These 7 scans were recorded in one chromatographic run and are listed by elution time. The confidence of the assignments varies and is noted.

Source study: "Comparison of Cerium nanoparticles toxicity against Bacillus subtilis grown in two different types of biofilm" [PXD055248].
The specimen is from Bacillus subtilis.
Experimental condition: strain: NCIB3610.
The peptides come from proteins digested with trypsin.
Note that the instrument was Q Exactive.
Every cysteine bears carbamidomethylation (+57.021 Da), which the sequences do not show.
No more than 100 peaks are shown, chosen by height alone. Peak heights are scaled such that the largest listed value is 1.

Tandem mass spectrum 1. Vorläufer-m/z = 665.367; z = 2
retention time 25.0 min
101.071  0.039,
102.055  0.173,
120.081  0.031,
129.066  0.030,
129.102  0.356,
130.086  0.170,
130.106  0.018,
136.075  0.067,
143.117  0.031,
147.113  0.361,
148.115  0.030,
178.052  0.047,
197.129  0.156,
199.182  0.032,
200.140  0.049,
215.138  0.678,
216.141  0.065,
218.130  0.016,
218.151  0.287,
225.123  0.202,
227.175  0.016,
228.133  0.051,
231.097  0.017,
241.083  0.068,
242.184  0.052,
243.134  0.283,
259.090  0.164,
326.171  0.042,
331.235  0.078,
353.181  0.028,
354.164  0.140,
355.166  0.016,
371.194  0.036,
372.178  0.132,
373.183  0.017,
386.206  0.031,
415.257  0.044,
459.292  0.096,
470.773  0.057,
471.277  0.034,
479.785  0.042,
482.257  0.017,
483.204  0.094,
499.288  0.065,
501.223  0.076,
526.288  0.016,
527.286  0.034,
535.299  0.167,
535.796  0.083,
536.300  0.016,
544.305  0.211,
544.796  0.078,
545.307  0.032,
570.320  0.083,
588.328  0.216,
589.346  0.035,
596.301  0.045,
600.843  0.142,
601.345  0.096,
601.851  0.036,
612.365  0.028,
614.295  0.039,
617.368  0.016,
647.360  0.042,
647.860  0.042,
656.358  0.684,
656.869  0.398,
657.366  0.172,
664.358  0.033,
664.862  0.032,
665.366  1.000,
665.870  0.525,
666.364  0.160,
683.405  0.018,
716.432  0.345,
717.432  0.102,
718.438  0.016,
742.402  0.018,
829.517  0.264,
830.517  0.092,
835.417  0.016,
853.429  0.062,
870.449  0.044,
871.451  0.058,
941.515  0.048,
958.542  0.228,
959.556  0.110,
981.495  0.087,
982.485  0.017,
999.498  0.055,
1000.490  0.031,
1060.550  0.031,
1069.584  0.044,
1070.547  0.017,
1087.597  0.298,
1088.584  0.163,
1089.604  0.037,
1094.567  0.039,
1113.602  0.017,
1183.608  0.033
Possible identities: {"ELEELKQ(deam)QLAK": "99%"}
Chemical formula: C58H100N14O21 | Theoretical neutral mass: 1328.7187 Da | Backbone bonds with an ion: 10 of 10 | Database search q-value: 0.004 | Protein match: Citrate synthase 2 (citZ, P39120)
Fragment assignments: prec++ = 665.37 | prec-H2O++ = 656.36 | a2 = 215.14 | prec++ isotope = 665.87 | y1 = 147.11 | y1-H2O = 129.10 | y6 = 716.43 | y9 = 1087.60 | y2 = 218.15 | b2 = 243.13 | y7 = 829.52 | y8 = 958.54 | y5 = 588.33 | y9++ = 544.31 | b2-H2O = 225.12 | a1 = 102.06 | y1-NH3 = 130.09 | y9-H2O++ = 535.30 | internal EE = 259.09 | y10++ = 600.84 | b3-H2O = 354.16 | b3 = 372.18 | y6 isotope = 717.43 | y10++ isotope = 601.35 | y4 = 459.29 | b4-H2O = 483.20 | y7 isotope = 830.52 | b8-H2O = 981.50 | y9-H2O++ isotope = 535.80 | y3 = 331.24 | b4 = 501.22 | internal EE-H2O = 241.08 | a2 isotope = 216.14 | internal LKQ(deam)Q = 499.29 | b7-H2O = 853.43 | b7 = 871.45 | y8-H2O++ = 470.77 | b8 = 999.50 | y2-H2O = 200.14 | y8-NH3 = 941.52 | b5-H2O = 596.30 | y7++ = 415.26 | y9-H2O = 1069.58 | y8++ = 479.79 | immonium Q = 101.07 | b9-H2O = 1094.57 | b5 = 614.30 | y10++ 2nd isotope = 601.85 | internal Q(deam)QL = 371.19 | y8-H2O++ isotope = 471.28 | b10 = 1183.61 | internal KQ(deam)Q = 386.21 | y1 isotope = 148.12 | b6 = 742.40 | y1-H2O isotope = 130.11 | b3 isotope = 373.18 | internal EE-CO = 231.10 | b8-NH3 = 982.49 | y9-H2O++ 2nd isotope = 536.30 | b3-H2O isotope = 355.17 | y6 2nd isotope = 718.44

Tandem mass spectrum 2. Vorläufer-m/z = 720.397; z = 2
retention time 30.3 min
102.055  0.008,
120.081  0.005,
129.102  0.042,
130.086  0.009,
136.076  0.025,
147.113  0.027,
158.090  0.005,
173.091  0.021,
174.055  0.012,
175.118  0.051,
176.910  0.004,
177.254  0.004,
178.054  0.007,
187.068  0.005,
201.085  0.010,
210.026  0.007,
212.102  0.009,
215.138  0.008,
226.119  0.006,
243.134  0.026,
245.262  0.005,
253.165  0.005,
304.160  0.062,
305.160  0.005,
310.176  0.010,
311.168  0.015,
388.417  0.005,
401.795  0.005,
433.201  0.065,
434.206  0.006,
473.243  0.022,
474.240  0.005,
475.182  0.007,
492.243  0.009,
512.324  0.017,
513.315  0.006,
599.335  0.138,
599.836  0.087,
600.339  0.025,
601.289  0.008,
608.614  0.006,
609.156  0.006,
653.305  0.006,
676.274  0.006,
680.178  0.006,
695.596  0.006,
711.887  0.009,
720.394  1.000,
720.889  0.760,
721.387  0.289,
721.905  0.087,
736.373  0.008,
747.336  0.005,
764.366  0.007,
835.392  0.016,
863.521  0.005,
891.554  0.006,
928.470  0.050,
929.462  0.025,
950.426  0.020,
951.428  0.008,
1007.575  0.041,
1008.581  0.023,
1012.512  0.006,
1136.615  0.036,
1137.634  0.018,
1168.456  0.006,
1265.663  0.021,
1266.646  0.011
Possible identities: {"IQ(deam)LRPVAIDEER": "65%", "something unlisted": "35%"}
Fragment assignments: prec++ = 720.39 | y10++ = 599.34 | y10++ isotope = 599.84 | y3 = 433.20 | y2 = 304.16 | y1 = 175.12 | y8 = 928.47 | b9 = 1007.58 | b10 = 1136.62 | b2 = 243.13 | y10++ 2nd isotope = 600.34 | b9 isotope = 1008.58 | b11 = 1265.66 | b4 = 512.32 | prec-NH3++ = 711.89 | immonium E = 102.06 | a2 = 215.14 | y3 isotope = 434.21 | y1-NH3 = 158.09

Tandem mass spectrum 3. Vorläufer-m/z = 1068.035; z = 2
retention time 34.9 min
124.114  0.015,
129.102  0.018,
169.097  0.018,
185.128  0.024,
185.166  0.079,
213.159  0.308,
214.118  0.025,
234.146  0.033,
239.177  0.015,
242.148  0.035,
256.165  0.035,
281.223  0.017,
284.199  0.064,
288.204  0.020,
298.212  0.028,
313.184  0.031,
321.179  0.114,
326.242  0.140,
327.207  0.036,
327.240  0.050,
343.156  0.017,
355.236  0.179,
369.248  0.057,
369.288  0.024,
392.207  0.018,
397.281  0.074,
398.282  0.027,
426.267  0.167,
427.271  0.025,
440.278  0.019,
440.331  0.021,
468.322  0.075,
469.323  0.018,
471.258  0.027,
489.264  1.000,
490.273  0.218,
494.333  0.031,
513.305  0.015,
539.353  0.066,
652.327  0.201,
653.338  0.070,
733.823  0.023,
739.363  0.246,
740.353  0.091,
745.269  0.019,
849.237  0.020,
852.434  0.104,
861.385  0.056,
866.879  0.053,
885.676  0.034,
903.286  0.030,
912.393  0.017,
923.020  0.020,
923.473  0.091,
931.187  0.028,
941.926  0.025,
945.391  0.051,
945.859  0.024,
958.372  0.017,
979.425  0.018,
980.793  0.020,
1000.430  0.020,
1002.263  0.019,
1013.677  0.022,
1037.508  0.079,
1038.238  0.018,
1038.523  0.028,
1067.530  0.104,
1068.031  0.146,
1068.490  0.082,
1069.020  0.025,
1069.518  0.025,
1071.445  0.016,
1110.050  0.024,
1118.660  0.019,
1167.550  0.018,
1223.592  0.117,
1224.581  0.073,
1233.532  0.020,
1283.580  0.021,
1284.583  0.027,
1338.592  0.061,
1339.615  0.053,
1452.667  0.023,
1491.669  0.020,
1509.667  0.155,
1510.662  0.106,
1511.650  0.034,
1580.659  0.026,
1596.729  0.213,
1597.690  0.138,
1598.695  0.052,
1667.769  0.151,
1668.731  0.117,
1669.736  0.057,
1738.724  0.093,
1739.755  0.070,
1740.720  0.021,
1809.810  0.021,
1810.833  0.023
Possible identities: {"VLIAAASGNDGENALSYPASSK": "99%"}
Chemical formula: C91H147N25O34 | Theoretical neutral mass: 2134.0542 Da | Backbone bonds with an ion: 18 of 21 | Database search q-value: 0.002 | Protein match: Cell wall-associated protease (wprA, P54423)
Fragment assignments: y5 = 489.26 | b2 = 213.16 | y7 = 739.36 | y16 = 1596.73 | y6 = 652.33 | y15 = 1509.67 | y17 = 1667.77 | prec++ = 1068.03 | b3 = 326.24 | y12 = 1223.59 | y3 = 321.18 | y15 isotope = 1510.66 | y8 = 852.43 | y9 = 923.47 | a2 = 185.17 | y10 = 1037.51 | b5 = 468.32 | b4 = 397.28 | b6 = 539.35 | y13 = 1338.59 | internal LIAA = 369.25 | y18-NH3++ = 861.39 | internal IAA = 256.17 | y2 = 234.15 | internal LIA = 298.21 | y5-H2O = 471.26 | b4 isotope = 398.28 | internal AAA = 214.12 | internal IA = 185.13 | y14 = 1452.67 | y19 = 1809.81 | y15-H2O = 1491.67 | b5 isotope = 469.32 | y4 = 392.21 | y1-H2O = 129.10 | internal PA = 169.10

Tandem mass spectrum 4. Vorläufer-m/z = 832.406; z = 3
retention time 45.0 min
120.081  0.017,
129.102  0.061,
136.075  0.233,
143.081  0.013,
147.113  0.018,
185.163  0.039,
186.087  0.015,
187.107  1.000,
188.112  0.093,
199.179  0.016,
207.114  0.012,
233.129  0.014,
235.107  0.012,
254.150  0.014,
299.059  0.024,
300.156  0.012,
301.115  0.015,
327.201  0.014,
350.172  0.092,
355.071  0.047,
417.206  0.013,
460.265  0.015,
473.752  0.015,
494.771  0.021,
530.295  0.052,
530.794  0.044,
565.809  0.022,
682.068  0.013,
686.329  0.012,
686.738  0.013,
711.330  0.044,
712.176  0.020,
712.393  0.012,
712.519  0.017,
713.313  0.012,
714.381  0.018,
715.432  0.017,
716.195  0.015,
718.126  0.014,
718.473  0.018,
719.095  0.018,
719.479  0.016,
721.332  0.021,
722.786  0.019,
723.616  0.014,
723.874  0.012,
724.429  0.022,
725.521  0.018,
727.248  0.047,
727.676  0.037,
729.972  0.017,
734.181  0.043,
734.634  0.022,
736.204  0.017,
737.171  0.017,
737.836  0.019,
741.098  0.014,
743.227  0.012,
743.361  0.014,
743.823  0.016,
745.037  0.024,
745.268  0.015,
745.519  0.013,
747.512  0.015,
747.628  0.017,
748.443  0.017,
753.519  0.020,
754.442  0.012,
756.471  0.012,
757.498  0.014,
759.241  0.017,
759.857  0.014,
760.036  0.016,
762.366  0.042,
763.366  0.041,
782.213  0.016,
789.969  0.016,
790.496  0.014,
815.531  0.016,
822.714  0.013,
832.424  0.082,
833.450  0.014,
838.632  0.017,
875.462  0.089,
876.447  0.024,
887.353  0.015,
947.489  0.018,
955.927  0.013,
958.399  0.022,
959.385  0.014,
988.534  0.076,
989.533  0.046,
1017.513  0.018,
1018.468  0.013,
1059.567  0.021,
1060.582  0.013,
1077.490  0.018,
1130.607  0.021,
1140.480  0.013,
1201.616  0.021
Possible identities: {"YAADKNVLIAAASGNDGENALSYPA": "85%", "something unlisted": "15%"}
Chemical formula: C108H167N29O39 | Theoretical neutral mass: 2494.1976 Da | Backbone bonds with an ion: 8 of 24 | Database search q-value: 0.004 | Protein match: Cell wall-associated protease (wprA, P54423)
Fragment assignments: y2 = 187.11 | immonium Y = 136.08 | y2 isotope = 188.11 | y3 = 350.17 | b8 = 875.46 | b9 = 988.53 | b10++ = 530.30 | b9 isotope = 989.53 | b10++ isotope = 530.79 | b7 = 762.37 | b7 isotope = 763.37 | b11++ = 565.81 | b11 = 1130.61 | b9++ = 494.77 | b10 = 1059.57 | internal NA = 186.09 | internal NVL = 327.20 | internal AA = 143.08 | a2 = 207.11 | b2 = 235.11

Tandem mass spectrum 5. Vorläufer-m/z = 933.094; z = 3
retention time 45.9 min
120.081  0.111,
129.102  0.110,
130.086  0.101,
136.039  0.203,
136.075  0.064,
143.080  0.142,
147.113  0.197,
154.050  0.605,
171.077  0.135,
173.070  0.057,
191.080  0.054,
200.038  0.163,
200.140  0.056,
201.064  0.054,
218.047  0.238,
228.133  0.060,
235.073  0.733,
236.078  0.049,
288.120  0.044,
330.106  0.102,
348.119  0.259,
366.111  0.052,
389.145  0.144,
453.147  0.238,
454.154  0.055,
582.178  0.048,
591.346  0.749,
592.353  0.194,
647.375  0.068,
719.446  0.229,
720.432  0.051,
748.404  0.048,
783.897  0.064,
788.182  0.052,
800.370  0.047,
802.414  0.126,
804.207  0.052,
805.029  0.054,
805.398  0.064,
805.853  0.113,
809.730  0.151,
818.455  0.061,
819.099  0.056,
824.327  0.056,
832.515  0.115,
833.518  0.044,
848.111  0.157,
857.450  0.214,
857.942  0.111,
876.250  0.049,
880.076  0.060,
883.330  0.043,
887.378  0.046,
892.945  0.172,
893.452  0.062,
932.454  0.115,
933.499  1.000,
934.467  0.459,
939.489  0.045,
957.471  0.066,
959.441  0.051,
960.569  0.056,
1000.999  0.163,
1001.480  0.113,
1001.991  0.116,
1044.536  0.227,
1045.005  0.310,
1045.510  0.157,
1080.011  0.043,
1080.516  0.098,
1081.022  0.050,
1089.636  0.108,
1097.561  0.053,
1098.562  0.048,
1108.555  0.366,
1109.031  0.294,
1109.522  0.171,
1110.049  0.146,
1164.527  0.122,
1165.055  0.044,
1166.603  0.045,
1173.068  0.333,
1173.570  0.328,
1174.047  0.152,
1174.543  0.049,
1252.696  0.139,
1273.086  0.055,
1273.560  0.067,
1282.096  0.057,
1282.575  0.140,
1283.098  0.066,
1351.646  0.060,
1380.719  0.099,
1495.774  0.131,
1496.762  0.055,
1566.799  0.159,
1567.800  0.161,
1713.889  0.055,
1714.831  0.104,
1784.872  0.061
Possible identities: {"SM(ox)W(diox)EGASSEAFADQYEQLKPSFIK": "90%"}
Chemical formula: C124H181N29O43S | Theoretical neutral mass: 2796.2589 Da | Backbone bonds with an ion: 16 of 23 | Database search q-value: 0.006 | Protein match: Protein YukE (yukE, C0SP85)
Fragment assignments: y5 = 591.35 | b2 = 235.07 | y20++ = 1108.56 | y21++ = 1173.07 | y21++ isotope = 1173.57 | internal W(diox)E = 348.12 | b3 = 453.15 | y6 = 719.45 | y18++ = 1044.54 | y14++ = 857.45 | y1 = 147.11 | y5 isotope = 592.35 | y17++ = 1001.00 | y13 isotope = 1567.80 | y13 = 1566.80 | b3-CH4SO = 389.15 | y10 = 1252.70 | b2-CH4SO = 171.08 | y12 = 1495.77 | y7 = 832.52 | immonium F = 120.08 | y1-H2O = 129.10 | y9 = 1089.64 | internal W(diox)E-H2O = 330.11 | y1-NH3 = 130.09 | y16++ = 957.47 | immonium Y = 136.08 | y13++ = 783.90 | y22++ = 1282.10 | y8 = 960.57 | y14 = 1713.89 | b3 isotope = 454.15 | y22-H2O++ = 1273.09 | internal M(ox)W(diox) = 366.11 | b2 isotope = 236.08 | b4 = 582.18 | y12++ = 748.40 | internal SEA = 288.12 | y7 isotope = 833.52

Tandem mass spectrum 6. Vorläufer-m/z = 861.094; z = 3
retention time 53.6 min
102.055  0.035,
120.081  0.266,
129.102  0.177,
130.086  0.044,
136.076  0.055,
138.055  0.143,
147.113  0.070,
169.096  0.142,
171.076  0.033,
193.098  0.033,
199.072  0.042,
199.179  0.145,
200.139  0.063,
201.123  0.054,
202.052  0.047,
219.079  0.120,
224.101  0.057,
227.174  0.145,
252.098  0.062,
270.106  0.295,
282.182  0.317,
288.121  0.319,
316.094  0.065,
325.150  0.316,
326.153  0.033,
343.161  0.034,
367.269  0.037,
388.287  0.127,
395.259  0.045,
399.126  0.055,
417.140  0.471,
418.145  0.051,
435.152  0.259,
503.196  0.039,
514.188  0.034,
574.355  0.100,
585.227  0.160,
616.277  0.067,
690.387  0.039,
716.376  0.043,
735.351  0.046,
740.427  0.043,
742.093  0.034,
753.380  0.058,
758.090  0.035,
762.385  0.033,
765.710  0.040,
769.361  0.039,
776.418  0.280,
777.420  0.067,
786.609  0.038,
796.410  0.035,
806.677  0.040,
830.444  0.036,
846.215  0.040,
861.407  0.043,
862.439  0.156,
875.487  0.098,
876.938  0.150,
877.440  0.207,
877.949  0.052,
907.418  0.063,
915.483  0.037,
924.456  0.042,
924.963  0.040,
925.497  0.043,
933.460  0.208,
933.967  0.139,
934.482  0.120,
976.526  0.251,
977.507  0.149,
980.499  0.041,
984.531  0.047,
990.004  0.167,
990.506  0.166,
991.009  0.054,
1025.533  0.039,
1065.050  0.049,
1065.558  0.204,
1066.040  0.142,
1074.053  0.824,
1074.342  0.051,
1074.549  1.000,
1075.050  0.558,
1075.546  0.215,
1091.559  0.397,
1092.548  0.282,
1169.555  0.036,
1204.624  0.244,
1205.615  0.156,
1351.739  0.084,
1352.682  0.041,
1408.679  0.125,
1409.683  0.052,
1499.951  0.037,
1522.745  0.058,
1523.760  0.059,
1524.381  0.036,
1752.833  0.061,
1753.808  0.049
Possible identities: {"ESAM(ox)PALLTENGFIDTVSDAN(deam)KLK": "98%"}
Chemical formula: C111H181N27O41S | Theoretical neutral mass: 2580.2629 Da | Backbone bonds with an ion: 15 of 23 | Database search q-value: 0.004 | Protein match: Sporulation-specific N-acetylmuramoyl-L-alanine amidase (cwlC, Q06320)
Fragment assignments: y20++ isotope = 1074.55 | y20++ = 1074.05 | y20++ 2nd isotope = 1075.05 | b4-H2O = 417.14 | y10 = 1091.56 | b3 = 288.12 | internal PAL = 282.18 | b3-H2O = 270.11 | y7 = 776.42 | immonium F = 120.08 | b4 = 435.15 | y9 = 976.53 | y11 = 1204.62 | y20++ 3rd isotope = 1075.55 | y17++ = 933.46 | y16++ isotope = 877.44 | y20-NH3++ = 1065.56 | y1-H2O = 129.10 | y18++ = 990.00 | y18++ isotope = 990.51 | b6-H2O = 585.23 | y16++ = 876.94 | internal LL-CO = 199.18 | internal LL = 227.17 | internal PA = 169.10 | y17++ isotope = 933.97 | y3 = 388.29 | internal AM(ox) = 219.08 | y5 = 574.36 | y8 = 875.49 | y1 = 147.11 | y7 isotope = 777.42 | y16 = 1752.83 | y14 isotope = 1523.76 | y14-NH3++ = 753.38 | y14 = 1522.75 | y18++ 2nd isotope = 991.01 | internal TV = 201.12 | y16++ 2nd isotope = 877.95 | b4-H2O isotope = 418.15 | y20-H2O++ = 1065.05 | y1-NH3 = 130.09 | y17-H2O++ = 924.46 | b2-H2O = 199.07 | y17-H2O++ isotope = 924.96 | y19++ = 1025.53 | a1 = 102.06 | b5-H2O = 514.19

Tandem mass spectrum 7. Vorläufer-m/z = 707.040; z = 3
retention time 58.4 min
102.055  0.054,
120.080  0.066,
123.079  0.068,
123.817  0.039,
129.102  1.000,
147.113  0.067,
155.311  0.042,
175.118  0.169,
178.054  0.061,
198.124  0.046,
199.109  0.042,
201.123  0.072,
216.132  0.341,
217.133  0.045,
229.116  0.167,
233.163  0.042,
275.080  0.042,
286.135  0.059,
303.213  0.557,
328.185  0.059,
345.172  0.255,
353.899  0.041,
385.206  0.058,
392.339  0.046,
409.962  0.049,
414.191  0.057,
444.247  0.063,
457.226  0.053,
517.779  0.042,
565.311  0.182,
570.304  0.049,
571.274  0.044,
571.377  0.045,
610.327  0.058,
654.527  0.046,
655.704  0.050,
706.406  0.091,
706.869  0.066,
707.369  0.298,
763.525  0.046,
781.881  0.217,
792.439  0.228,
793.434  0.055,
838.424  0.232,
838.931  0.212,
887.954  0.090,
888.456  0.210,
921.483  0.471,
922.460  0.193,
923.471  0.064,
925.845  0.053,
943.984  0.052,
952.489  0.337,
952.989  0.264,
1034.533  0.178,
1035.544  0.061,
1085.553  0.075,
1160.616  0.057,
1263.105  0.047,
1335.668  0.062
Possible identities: {"SKEVLDIDNAIENIFN(deam)KR": "99%"}
Chemical formula: C92H151N25O32 | Theoretical neutral mass: 2118.0957 Da | Backbone bonds with an ion: 11 of 17 | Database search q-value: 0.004 | Protein match: Alkaline phosphatase 3 (phoB, P19405)
Fragment assignments: y2 = 303.21 | y7 = 921.48 | b2 = 216.13 | y16++ = 952.49 | y16++ isotope = 952.99 | b3 = 345.17 | y14++ = 838.42 | y6 = 792.44 | y13++ = 781.88 | y14++ isotope = 838.93 | y4 = 565.31 | y1 = 175.12 | internal EV = 229.12 | y15++ = 887.95 | b10 = 1085.55 | internal EV-CO = 201.12 | immonium F = 120.08 | b4 = 444.25 | internal VLD = 328.19 | y10++ = 610.33 | immonium E = 102.06 | internal EVLD = 457.23 | y16-NH3++ = 943.98 | b2-H2O = 198.12 | b2 isotope = 217.13 | b2-NH3 = 199.11 | y8++ = 517.78